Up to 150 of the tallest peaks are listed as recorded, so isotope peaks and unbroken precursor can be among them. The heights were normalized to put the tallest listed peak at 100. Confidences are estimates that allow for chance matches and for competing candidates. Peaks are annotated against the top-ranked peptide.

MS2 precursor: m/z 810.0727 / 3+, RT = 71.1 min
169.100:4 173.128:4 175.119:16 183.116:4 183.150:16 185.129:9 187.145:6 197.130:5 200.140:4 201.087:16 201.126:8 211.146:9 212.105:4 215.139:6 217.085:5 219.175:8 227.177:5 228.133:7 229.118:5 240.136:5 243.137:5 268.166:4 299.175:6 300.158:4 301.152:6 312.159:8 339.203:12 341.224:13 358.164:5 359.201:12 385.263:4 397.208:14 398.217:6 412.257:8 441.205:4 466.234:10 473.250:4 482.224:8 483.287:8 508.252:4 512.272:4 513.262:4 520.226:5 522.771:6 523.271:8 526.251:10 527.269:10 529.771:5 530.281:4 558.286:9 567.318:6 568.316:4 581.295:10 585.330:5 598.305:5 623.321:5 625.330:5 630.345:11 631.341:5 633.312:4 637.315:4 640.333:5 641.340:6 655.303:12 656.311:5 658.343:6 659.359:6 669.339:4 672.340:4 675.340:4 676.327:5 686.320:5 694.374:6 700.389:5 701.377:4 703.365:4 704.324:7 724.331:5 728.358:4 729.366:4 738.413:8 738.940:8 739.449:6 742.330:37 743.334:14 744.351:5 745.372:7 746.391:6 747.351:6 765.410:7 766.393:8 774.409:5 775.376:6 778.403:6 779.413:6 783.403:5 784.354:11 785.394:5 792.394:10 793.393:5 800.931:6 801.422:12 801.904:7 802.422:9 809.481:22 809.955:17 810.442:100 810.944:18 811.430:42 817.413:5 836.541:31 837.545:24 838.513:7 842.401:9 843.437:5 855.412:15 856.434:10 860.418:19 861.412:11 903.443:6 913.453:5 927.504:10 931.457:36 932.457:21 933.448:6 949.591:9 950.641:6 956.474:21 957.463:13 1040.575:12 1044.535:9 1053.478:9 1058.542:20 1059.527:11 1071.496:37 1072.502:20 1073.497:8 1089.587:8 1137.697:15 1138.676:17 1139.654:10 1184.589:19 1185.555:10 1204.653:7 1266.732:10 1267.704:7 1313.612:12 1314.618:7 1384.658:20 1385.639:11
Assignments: 185.129 -> b2; 300.158 -> internal DAI; 341.224 -> b3; 358.164 -> internal ELD; 397.208 -> y3; 412.257 -> b4; 466.234 -> b9^2; 483.287 -> b5; 508.252 -> y4-18; 522.771 -> b10^2; 523.271 -> b10^2 isotope; 526.251 -> y4; 558.286 -> b11^2; 655.303 -> y5; 656.311 -> y5 isotope; 724.331 -> y6-18; 728.358 -> b7-17; 742.330 -> y6; 743.334 -> y6 isotope; 778.403 -> b15-18^2; 842.401 -> y15^2; 855.412 -> y7; 860.418 -> b8; 913.453 -> b9-18; 931.457 -> b9; 932.457 -> b9 isotope; 956.474 -> y8; 1044.535 -> b10; 1053.478 -> y9-18; 1071.496 -> y9; 1072.502 -> y9 isotope; 1073.497 -> y9 2nd isotope; 1184.589 -> y10; 1313.612 -> y11; 1314.618 -> y11 isotope; 1384.658 -> y12
Candidate sequences:
1) LAK(fo)AAFDDAIAELDTLSEESYK - 90%
PTMs: formylation on K3
Precursor error: +11.1 ppm
Share of listed intensity explained: 31%
Bonds covered: 17 of 21
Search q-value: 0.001
Protein: 14-3-3 protein epsilon (YWHAE, P62258)
Position in protein: 194-215

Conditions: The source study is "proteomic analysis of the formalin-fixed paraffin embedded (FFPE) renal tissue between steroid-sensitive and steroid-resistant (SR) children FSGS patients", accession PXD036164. The sample material stems from Homo sapiens. enzyme=trypsin. Instrument: Q Exactive HF; fragmentation: HCD.